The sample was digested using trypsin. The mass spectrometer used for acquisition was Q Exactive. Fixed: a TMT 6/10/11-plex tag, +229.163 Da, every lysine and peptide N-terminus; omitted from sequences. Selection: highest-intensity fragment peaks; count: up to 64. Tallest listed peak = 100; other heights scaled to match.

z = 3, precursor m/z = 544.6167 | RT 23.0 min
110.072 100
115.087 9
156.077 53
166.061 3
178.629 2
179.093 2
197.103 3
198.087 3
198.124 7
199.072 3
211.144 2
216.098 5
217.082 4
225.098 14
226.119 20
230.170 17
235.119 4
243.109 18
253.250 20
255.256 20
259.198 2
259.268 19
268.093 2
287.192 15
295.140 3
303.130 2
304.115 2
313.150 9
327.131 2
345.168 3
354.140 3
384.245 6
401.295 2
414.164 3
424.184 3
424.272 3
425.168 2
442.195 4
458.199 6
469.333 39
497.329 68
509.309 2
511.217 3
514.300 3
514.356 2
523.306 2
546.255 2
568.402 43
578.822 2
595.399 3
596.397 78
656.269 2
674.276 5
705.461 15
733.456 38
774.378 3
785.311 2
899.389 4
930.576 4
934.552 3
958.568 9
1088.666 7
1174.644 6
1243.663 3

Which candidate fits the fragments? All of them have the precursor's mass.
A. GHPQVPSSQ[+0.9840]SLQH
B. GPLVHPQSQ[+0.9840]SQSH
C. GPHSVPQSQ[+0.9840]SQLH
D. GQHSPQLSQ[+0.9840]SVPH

GPLVHPQSQ[+0.9840]SQSH, option B.

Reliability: very strong, 99%
Marked peaks: [(156.08, "y1"), (243.11, "y2"), (458.20, "y4"), (674.28, "y6"), (899.39, "y8"), (287.19, "b1"), (384.25, "b2"), (497.33, "b3"), (596.40, "b4"), (733.46, "b5"), (958.57, "b7"), (523.31, "b8²⁺"), (1174.64, "b9"), (225.10, "y2-H2O"), (354.14, "y3-NH3"), (656.27, "y6-H2O"), (785.31, "y7-NH3"), (514.30, "b8-H2O²⁺"), (578.82, "b9-H2O²⁺"), (1243.66, "b10-H2O"), (259.20, "a1"), (469.33, "a3"), (568.40, "a4"), (705.46, "a5"), (930.58, "a7"), (198.09, "QS-H2O internal"), (198.12, "PQ-CO internal"), (199.07, "SQ[+0.9840]-H2O internal"), (211.14, "PL internal"), (216.10, "QS internal"), (217.08, "SQ[+0.9840] internal"), (226.12, "PQ internal"), (235.12, "HP internal"), (295.14, "PQS-H2O internal"), (303.13, "SQS internal"), (304.12, "SQ[+0.9840]S internal"), (313.15, "PQS internal"), (442.20, "PQSQ[+0.9840] internal"), (110.07, "H immonium"), (230.17, "tag ion")]